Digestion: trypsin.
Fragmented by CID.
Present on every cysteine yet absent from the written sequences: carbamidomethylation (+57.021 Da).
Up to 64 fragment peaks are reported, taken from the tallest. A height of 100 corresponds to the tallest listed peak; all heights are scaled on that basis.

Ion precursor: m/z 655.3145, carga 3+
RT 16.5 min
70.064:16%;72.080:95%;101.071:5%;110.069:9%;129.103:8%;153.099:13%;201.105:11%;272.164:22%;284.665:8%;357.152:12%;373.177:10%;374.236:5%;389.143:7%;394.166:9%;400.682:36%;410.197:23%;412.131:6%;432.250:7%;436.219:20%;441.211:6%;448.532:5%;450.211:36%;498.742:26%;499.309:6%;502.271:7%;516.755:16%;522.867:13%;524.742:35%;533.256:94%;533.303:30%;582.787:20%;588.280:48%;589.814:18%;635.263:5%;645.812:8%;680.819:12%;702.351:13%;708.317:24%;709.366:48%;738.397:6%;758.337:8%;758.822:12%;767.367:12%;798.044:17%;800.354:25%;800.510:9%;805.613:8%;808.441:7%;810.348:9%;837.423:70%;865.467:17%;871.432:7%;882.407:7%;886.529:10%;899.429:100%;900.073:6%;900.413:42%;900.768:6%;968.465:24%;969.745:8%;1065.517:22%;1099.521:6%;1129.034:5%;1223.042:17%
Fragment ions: {"432.250": "y4", "709.366": "y6", "837.423": "y7", "968.465": "y8", "1065.517": "y9", "533.256": "y9^2", "582.787": "y10^2", "373.177": "b3", "588.280": "b6", "800.354": "b8", "400.682": "b8^2", "899.429": "b9", "450.211": "b9^2", "498.742": "b10^2", "524.742": "y9-NH3^2", "882.407": "b9-NH3", "441.211": "b9-H2O^2", "758.337": "b14-NH3^2", "871.432": "a9", "70.064": "P immonium", "72.080": "V immonium", "101.071": "Q immonium"}
First choice: SERGSAPDVPMQNYGSLR
ID confidence: 0.90
Calculated monoisotopic mass: 1962.9218 Da
Precursor error: -0.1 ppm
Bonds covered: 8 of 17
Order not shown by the fragments: S1-R3, G4-A6, P7-D8, N13-Y14, G15-R18